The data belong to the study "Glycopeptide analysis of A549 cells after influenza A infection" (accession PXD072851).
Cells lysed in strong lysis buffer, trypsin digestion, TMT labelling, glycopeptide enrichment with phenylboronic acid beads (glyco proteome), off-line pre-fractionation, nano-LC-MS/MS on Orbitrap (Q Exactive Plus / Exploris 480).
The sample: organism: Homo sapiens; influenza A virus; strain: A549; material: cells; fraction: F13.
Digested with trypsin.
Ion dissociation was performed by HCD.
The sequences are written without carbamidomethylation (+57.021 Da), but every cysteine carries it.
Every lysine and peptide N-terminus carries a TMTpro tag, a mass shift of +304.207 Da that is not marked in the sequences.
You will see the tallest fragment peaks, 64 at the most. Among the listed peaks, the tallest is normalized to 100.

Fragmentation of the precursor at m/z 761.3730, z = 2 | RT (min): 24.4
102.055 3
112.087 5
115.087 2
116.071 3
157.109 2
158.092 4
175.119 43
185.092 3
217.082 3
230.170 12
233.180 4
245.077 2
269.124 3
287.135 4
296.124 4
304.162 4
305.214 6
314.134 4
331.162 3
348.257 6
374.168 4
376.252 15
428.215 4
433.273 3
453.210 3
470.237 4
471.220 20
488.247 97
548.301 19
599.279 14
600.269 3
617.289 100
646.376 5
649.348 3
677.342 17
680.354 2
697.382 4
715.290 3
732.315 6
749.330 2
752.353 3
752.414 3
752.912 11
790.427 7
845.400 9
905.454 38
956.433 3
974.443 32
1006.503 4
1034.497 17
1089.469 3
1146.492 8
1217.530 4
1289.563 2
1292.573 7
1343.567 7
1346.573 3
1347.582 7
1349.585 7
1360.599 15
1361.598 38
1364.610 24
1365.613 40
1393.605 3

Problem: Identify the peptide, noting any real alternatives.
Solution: AGDEIDEPSER 99%

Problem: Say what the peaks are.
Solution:
175.119	y1+
304.162	y2+
488.247	y4+
617.289	y5+
732.315	y6+
845.400	y7+
974.443	y8+
1089.469	y9+
1146.492	y10+
376.252	b1+
433.273	b2+
548.301	b3+
677.342	b4+
790.427	b5+
905.454	b6+
1034.497	b7+
157.109	y1-H2O+
158.092	y1-NH3+
287.135	y2-NH3+
374.168	y3-NH3+
470.237	y4-H2O+
471.220	y4-NH3+
599.279	y5-H2O+
600.269	y5-NH3+
715.290	y6-NH3+
956.433	y8-H2O+
348.257	a1+
649.348	a4+
1006.503	a7+
185.092	internal PS
217.082	internal SE
245.077	internal DE
296.124	internal EPS-H2O
314.134	internal EPS
102.055	imm(E)
112.087	imm(R-NH3)
305.214	tag ion